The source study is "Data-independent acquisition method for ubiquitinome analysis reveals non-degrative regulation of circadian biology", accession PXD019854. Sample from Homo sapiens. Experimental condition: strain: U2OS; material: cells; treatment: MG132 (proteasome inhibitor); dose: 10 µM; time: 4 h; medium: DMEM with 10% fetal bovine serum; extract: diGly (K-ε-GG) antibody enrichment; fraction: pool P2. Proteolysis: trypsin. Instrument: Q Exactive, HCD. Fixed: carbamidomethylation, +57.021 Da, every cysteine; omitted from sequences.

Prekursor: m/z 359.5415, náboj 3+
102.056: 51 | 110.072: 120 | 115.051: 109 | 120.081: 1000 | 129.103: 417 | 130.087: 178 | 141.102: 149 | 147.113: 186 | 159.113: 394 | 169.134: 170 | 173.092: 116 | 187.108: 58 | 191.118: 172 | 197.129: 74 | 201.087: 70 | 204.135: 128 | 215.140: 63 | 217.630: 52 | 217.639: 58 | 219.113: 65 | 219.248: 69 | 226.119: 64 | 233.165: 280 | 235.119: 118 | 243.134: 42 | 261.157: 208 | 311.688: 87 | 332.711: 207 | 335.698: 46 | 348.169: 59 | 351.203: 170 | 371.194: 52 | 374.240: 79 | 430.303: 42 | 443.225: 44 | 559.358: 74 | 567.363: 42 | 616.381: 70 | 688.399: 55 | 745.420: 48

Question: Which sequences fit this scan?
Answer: {"LFAEK[GG]INK": 0.99}

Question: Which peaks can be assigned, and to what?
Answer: Imm-E (102.056), Imm-F (120.081), y1-H2O (129.103), y1-NH3 (130.087), y1 (147.113), a2 (233.165), b2 (261.157), y3 (374.240), b4-H2O (443.225), y4 (616.381), y5 (745.420)